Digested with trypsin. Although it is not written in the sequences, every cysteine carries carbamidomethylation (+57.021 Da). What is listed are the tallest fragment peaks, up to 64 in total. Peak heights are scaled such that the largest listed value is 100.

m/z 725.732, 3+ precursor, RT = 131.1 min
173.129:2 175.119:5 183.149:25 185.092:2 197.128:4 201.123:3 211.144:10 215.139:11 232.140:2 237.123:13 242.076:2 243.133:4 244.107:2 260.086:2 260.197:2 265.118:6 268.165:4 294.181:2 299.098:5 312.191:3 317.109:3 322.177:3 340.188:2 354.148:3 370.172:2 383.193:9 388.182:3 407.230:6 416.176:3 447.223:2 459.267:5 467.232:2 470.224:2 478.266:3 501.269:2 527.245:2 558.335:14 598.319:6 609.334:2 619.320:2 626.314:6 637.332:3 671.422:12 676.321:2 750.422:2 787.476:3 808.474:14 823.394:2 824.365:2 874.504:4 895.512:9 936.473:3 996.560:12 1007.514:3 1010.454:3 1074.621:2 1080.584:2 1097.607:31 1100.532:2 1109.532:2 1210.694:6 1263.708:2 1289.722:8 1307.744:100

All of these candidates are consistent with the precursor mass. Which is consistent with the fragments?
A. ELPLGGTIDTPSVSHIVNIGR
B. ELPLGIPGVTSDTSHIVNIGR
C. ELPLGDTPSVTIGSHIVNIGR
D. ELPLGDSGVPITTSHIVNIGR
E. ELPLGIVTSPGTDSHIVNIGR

D, that is, ELPLGDSGVPITTSHIVNIGR.

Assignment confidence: very high
Peak annotations:
175.12 → y1
183.15 → internal LP-CO
197.13 → internal VP
211.14 → internal LP
215.14 → a2
232.14 → y2
242.08 → internal GDS-H2O
243.13 → b2
260.09 → internal GDS
268.17 → internal PLG
312.19 → a3
317.11 → internal GDSG
322.18 → b3-H2O
340.19 → b3
383.19 → internal PLGD
459.27 → y4
470.22 → internal PLGDS
527.25 → internal PLGDSG
558.34 → y5
637.33 → internal PITTSH
671.42 → y6
808.47 → y7
895.51 → y8
996.56 → y9
1080.58 → y10-NH3
1097.61 → y10
1210.69 → y11
1289.72 → y12-H2O
1307.74 → y12